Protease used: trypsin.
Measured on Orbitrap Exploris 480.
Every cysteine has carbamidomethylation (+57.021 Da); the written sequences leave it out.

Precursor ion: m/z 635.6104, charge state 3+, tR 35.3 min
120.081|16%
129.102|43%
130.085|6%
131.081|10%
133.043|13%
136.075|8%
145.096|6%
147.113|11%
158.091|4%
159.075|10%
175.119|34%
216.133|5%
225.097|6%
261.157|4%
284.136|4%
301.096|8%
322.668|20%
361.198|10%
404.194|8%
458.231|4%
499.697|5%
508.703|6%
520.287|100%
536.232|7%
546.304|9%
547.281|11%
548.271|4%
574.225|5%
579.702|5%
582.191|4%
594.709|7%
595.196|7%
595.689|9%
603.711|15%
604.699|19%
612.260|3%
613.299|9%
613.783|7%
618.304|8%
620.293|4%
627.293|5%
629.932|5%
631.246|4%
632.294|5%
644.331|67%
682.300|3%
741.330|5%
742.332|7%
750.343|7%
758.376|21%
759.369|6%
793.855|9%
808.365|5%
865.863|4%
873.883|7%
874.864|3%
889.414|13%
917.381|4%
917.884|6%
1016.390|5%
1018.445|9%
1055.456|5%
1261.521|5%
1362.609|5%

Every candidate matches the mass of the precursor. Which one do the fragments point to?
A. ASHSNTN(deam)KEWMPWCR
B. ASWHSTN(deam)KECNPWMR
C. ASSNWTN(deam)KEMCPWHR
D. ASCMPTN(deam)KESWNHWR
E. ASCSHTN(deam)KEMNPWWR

E, ASCSHTN(deam)KEMNPWWR. Counting the matched b and y ions gives 5 for A, 5 for B, 5 for C, 7 for D and 19 for E.

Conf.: 0.95
Explained peaks: 175.119 = y1+, 361.198 = y2+, 547.281 = y3+, 644.331 = y4+, 322.668 = y4++, 758.376 = y5+, 889.414 = y6+, 1018.445 = y7+, 1362.609 = y10+, 750.343 = y11++, 793.855 = y12++, 873.883 = y13++, 917.381 = y14++, 159.075 = b2+, 1016.390 = b9+, 508.703 = b9++, 574.225 = b10++, 631.246 = b11++, 865.863 = b14++, 158.091 = y1-NH3+, 627.293 = y4-NH3+, 741.330 = y11-H2O++, 301.096 = b3-H2O+, 499.697 = b9-H2O++, 131.081 = a2+, 629.932 = prec-NH3+++, 225.097 = internal-SH, 284.136 = internal-PW, 133.043 = immonium C(cam), 917.884 = y14++ 13C